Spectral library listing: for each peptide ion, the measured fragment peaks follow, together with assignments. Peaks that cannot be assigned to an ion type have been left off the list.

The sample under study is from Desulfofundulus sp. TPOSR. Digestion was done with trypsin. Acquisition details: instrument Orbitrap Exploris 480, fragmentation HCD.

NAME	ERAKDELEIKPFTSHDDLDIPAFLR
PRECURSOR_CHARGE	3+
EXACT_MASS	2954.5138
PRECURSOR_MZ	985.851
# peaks
175.120 <258> y1
600.313 <208> b5
603.363 <322> y5
606.834 <239> b10^2
656.348 <140> y11^2
716.456 <388> y6
831.461 <130> y7
872.445 <507> y15^2
872.946 <748> y15^2 M+1
882.954 <113> b15-NH3^2
891.462 <179> b15^2
936.481 <136> y16^2
948.989 <194> b16^2
971.494 <268> b8
979.849 <235> prec-H2O^3
980.178 <999> prec-NH3^3
993.020 <107> y17^2
1006.502 <113> b17^2
1007.000 <173> b17^2 M+1
1059.568 <185> y9
1084.566 <148> b9
1085.562 <158> b9 M+1
1111.543 <121> b19-H2O^2
1120.555 <227> b19^2
1174.619 <237> y10
1177.101 <160> b20^2
1178.616 <173> y20^2
1212.654 <436> b10
1398.704 <126> y12
1743.876 <140> y15
1744.872 <209> y15 M+1
Confidence in the match: confident, 99%

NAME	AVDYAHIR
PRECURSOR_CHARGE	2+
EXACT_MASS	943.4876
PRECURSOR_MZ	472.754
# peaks
110.072 <121> immonium H
136.076 <59> immonium Y
143.118 <750> a2
171.114 <327> b2
175.119 <248> y1
251.103 <63> int(DY-CO)
279.099 <38> int(DY)
286.141 <156> b3
288.204 <65> y2
330.185 <75> y5^2
387.700 <118> y6^2
425.262 <176> y3
437.234 <83> y7^2
496.303 <290> y4
659.365 <337> y5
757.369 <64> y6-NH3
774.392 <999> y6
873.460 <37> y7
Confidence in the match: confident, 99%